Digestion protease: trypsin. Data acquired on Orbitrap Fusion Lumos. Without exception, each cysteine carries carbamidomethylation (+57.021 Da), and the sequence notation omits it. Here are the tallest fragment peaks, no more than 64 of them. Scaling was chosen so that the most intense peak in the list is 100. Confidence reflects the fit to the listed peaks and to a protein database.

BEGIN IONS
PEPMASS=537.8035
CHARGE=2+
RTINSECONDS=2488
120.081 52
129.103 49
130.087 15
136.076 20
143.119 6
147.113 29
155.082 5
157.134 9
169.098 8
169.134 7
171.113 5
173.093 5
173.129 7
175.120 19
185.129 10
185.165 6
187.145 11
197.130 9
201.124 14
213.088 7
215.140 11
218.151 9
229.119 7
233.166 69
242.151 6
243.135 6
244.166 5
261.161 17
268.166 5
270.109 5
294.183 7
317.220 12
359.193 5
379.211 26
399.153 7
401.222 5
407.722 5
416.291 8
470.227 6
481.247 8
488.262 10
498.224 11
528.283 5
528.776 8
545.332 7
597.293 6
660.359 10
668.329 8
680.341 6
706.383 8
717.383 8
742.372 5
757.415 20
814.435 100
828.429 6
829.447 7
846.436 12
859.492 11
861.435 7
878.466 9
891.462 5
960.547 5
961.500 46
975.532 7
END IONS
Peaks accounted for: 814.435 is y8; 233.166 is a2; 120.081 is imm F; 129.103 is y1-H2O; 961.500 is y9; 147.113 is y1; 379.211 is y7++; 757.415 is y7; 261.161 is b2; 130.087 is y1-NH3; 201.124 is y2-NH3; 317.220 is y3; 660.359 is y6; 218.151 is y2; 416.291 is y4; 229.119 is int EV; 545.332 is y5; 213.088 is int PD; 399.153 is int GPDE; 143.119 is int VA-CO; 155.082 is int GP; 407.722 is y8++; 171.113 is int VA; 270.109 is int GPD
Rank 1: IFGPDEVVAK (0.90)
Modified residues: none
Chemical formula: C50H79N11O15
Precursor mass error: +15.6 ppm
Matched intensity: 62%
Order not fixed by the main ion series: none